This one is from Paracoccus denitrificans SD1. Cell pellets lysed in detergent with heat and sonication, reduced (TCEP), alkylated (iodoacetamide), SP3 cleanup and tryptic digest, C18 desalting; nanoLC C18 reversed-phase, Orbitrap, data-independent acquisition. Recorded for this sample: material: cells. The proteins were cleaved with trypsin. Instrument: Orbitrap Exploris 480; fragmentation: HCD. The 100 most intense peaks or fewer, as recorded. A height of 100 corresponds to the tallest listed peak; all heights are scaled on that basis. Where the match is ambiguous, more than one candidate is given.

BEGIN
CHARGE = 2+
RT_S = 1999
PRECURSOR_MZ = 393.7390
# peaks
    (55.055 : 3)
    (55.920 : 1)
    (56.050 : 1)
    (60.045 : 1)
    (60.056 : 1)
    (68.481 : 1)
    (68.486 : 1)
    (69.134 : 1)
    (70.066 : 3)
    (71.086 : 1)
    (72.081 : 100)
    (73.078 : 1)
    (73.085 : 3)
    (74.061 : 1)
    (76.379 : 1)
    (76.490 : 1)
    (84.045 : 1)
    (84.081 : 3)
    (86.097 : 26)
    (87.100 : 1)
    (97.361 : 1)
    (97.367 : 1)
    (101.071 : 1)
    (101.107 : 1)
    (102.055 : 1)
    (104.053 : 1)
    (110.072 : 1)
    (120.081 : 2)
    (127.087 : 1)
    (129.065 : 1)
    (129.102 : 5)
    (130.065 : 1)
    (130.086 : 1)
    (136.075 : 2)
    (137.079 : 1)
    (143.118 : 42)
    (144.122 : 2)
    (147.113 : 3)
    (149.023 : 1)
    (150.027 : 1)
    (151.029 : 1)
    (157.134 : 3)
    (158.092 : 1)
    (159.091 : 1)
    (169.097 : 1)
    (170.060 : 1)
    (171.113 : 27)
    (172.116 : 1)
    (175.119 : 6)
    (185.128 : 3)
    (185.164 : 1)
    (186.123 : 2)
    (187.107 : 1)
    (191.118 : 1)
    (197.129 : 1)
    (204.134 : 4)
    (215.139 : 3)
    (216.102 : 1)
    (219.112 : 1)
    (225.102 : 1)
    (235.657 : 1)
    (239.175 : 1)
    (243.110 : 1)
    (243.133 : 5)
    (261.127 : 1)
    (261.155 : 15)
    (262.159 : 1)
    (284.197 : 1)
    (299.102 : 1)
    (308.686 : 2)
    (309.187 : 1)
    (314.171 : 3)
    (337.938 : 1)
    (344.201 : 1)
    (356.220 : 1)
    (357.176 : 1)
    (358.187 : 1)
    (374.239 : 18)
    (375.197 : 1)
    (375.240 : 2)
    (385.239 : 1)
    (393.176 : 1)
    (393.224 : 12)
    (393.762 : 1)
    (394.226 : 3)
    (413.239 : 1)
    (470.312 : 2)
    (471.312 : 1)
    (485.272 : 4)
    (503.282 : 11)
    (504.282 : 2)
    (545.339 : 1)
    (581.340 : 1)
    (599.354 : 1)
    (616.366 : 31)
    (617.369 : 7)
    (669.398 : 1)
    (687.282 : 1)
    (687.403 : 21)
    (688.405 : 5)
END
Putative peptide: VALELGGK
Match confidence: near certain, 99%
Mods: none; Chemical formula: C35H63N9O11; Calculated mass: 785.4647 Da; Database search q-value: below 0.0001; Measured neutral mass: 785.463 Da; Order not fixed by the main ion series: none
Labelled peaks: V immonium (72.08), V immonium M+1 (73.09), E-H2O immonium (84.05), K-NH3 immonium (84.08), L/I immonium (86.10), L/I immonium M+1 (87.10), K immonium (101.11), E immonium (102.06), y1-H2O (129.10), y1-NH3 (130.09), a2 (143.12), a2 M+1 (144.12), y1 (147.11), int(AL-CO) (157.13), b2 (171.11), b2 M+1 (172.12), int(AL) (185.13), y2-H2O (186.12), y2-NH3 (187.11), y2 (204.13), int(LE-CO) (215.14), int(LE) (243.13), y3 (261.16), y3 M+1 (262.16), b3 (284.20), y6^2 (308.69), y6^2 M+1 (309.19), int(ALE) (314.17), y7^2 (344.20), int(LEL) (356.22), int(ELGG) (357.18), y4 (374.24), y4 M+1 (375.24), b4 (413.24), y5-H2O (485.27), y5 (503.28), y5 M+1 (504.28), y6 (616.37), y6 M+1 (617.37), y7-H2O (669.40), y7 (687.40), y7 M+1 (688.41)